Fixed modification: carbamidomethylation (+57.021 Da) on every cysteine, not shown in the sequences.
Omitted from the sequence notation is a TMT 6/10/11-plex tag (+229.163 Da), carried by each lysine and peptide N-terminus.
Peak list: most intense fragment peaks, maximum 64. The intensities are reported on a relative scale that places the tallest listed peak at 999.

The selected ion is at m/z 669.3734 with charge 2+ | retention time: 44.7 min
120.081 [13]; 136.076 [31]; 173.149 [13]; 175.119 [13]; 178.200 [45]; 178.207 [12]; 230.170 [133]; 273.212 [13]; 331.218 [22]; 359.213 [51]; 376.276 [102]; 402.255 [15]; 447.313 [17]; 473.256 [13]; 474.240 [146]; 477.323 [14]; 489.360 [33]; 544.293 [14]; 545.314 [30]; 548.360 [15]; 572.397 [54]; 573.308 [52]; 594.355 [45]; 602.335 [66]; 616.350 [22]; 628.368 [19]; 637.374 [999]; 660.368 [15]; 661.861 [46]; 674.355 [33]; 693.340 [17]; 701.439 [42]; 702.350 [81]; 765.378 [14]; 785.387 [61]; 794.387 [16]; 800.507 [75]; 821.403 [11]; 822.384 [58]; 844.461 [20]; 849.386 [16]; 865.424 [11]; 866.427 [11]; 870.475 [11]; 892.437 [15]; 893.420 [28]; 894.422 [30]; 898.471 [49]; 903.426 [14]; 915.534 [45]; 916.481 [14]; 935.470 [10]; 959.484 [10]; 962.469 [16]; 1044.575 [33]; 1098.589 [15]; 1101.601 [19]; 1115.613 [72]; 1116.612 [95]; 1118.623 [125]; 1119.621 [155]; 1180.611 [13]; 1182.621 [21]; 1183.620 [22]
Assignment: EDVEM(ox)LK [0.99]
Calculated monoisotopic mass: 1336.7314 Da; Error: +0.6 ppm; Intensity explained: 62%; Cleavages seen: 6 of 6; Species: Mus musculus
Annotation: 230.170 is cleaved tag, 331.218 is a(1), 359.213 is b(1), 376.276 is y(1), 474.240 is b(2), 489.360 is y(2), 545.314 is a(3), 572.397 is y(3)-CH4SO, 573.308 is b(3), 637.374 is prec-CH4SO²⁺, 660.368 is prec-H2O²⁺, 674.355 is a(4), 701.439 is y(4)-CH4SO, 702.350 is b(4), 785.387 is b(5)-CH4SO, 800.507 is y(5)-CH4SO, 849.386 is b(5), 898.471 is b(6)-CH4SO, 915.534 is y(6)-CH4SO, 962.469 is b(6)

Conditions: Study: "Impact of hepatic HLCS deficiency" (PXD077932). Sample species: Mus musculus. Proteins were digested with trypsin. Which instrument and fragmentation? Orbitrap Fusion Lumos and HCD.